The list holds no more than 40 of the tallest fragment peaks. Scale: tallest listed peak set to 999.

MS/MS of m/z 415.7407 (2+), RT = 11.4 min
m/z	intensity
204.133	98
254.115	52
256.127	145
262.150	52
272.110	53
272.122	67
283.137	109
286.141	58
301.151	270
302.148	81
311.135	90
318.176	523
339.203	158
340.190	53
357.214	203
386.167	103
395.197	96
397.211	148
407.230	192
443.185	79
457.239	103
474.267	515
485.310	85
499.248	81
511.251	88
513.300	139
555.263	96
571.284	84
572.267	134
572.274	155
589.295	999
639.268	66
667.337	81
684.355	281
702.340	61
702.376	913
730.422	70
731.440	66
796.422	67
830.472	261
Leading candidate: KLDGVNGK
How sure: 99%
Modified residues: none | Error: +1.3 ppm | Backbone bonds with an ion: 6 of 7 | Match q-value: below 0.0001 | Source protein: Carboxymethylenebutenolidase (CCNA_03874, A0A0H3CEA0) | Protein's organism: Caulobacter vibrioides | Residues the ladder does not order: G4-V5
Matched peaks:
- 204.133: y2
- 272.122: internal-DGV
- 286.141: y6-H2O++
- 301.151: y3-NH3
- 318.176: y3
- 339.203: b3-H2O
- 340.190: b3-NH3
- 357.214: b3
- 386.167: internal-DGVN
- 397.211: b4-NH3
- 407.230: p-NH3++
- 457.239: y5-NH3
- 474.267: y5
- 485.310: a5
- 513.300: b5
- 571.284: y6-H2O
- 572.267: y6-NH3
- 589.295: y6
- 667.337: b7-NH3
- 684.355: b7
- 702.376: y7
- 830.472: p

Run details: Species sampled: Caulobacter vibrioides NA1000. The sample: strain: NA1000; material: whole cells. The digest was prepared with trypsin. These spectra were measured on timsTOF Pro.